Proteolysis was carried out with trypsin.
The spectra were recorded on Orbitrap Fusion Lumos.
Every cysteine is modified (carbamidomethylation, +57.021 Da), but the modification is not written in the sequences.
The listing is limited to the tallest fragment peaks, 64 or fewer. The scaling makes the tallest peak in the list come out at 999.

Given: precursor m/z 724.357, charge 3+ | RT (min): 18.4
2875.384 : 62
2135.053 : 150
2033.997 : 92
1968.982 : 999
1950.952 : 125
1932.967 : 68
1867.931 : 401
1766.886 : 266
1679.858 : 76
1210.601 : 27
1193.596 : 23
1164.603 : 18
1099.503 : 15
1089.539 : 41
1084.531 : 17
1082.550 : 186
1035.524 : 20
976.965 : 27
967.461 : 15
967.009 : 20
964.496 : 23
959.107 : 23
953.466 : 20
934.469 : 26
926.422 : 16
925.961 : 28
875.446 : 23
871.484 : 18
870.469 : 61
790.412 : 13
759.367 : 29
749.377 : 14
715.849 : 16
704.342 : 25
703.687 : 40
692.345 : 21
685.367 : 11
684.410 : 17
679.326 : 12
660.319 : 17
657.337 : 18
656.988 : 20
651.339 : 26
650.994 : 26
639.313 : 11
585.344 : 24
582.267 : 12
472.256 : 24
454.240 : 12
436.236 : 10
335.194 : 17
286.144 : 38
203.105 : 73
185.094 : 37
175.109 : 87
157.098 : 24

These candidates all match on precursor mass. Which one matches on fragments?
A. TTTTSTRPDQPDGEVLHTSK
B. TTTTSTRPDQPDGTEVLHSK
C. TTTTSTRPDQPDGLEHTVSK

Result: A, TTTTSTRPDQPDGEVLHTSK.

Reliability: 99%
Peak assignments: a2 (175.109) | b2-H2O (185.094) | b2 (203.105) | b3-H2O (286.144) | y3 (335.194) | y4-H2O (454.240) | y4 (472.256) | y5 (585.344) | y6 (684.410) | b7 (749.377) | y8 (870.469) | y16-NH3^2+ (875.446) | y17-NH3^2+ (925.961) | y17^2+ (934.469) | y19^2+ (1035.524) | y10 (1082.550) | b10 (1089.539) | y11-NH3 (1193.596) | y11 (1210.601) | y15 (1679.858) | y16 (1766.886) | y17 (1867.931) | y18-H2O (1950.952) | y18 (1968.982)